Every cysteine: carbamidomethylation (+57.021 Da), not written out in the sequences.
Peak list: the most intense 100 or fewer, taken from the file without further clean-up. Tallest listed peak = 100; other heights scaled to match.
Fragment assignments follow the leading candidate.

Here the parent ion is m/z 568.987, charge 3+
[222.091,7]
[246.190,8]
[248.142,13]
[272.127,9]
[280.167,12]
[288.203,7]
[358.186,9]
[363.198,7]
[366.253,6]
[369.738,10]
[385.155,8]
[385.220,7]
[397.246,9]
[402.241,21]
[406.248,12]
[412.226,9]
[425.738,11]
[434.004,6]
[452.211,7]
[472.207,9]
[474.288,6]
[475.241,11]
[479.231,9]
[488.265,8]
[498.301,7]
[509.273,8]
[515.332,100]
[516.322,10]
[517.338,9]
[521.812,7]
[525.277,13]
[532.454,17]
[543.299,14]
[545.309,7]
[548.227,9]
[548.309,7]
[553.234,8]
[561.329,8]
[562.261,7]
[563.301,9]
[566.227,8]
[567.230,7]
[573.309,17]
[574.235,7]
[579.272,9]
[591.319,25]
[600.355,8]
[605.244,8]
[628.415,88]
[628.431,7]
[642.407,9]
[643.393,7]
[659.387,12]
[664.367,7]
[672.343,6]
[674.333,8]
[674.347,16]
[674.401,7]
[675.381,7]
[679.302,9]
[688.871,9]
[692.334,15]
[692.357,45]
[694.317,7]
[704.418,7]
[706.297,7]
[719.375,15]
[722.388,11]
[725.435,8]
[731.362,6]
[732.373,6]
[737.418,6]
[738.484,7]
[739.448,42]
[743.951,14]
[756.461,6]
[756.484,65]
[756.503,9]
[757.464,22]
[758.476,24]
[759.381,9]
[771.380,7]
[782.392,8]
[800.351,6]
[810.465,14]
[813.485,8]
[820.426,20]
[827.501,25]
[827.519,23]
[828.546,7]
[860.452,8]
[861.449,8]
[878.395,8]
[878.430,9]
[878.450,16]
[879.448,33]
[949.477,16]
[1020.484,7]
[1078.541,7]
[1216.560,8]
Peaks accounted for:
288.20 y2 +IR
402.24 y3 +N
515.33 y4 +I
628.42 y5 +I
756.48 y6 +Q
827.50 y7 +A
591.32 b5
692.36 b6 +T
878.45 b7 +W
949.48 b8 +A
475.24 b8^2
385.22 y3-17
498.30 y4-17
739.45 y6-17
573.31 b5-18
674.35 b6-18
664.37 a6
563.30 precursor-17^3
566.23 int YDTW
Plausible peptides:
#1 KAIYDTWAQIINIR | very strong, 99%
Modified residues: none
Molecular formula: C79H125N21O21
Calculated monoisotopic mass: 1703.9359 Da
Explained intensity: 40%
Protein: T9SS C-terminal target domain-containing protein (D1632_01235, A0A3M7LGC4)
Protein positions: 743-756
Protein's organism: Chryseobacterium nematophagum
Stretches of unproven order: K1-D5, I13-R14

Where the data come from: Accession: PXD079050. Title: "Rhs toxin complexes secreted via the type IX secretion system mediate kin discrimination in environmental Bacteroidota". Sample organism: Chryseobacterium nematophagum. Proteins were cut into peptides with trypsin. Note that the instrument was timsTOF HT.